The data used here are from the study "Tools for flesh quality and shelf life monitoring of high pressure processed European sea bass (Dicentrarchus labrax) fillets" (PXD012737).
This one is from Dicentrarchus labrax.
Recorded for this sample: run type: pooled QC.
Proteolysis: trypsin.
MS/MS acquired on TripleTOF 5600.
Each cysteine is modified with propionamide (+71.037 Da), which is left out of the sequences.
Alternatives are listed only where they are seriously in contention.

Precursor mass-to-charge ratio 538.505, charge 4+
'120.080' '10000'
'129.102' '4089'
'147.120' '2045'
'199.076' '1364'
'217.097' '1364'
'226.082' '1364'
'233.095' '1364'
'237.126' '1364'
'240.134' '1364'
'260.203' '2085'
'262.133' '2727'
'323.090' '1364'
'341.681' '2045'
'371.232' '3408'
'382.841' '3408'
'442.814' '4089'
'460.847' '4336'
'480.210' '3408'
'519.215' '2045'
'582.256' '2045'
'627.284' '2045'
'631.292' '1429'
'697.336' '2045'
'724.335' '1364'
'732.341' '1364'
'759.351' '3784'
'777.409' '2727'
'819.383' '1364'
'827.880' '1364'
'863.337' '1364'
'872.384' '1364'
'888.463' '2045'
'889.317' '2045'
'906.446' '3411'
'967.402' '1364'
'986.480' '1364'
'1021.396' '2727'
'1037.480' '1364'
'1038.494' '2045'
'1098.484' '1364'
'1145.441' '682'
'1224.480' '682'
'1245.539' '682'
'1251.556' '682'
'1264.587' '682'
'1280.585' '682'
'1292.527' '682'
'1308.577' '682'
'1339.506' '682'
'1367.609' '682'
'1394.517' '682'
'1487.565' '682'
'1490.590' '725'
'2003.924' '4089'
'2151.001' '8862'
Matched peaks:
777.409,y6
906.446,y7
1280.585,y10
697.336,y11^2+
2003.924,y16
627.284,b5
1245.539,b10
129.102,y1-H2O
371.232,y3-H2O
888.463,y7-H2O
120.080,immonium F
Call: FNVHEMLNEMEEMKELK, fairly confident
Modifications: none; Theoretical neutral mass: 2149.9846 Da; Matched intensity: 31%; Cleavages seen: 6 of 16; Order taken from the database: N2-E5, N8-M10, E12-K17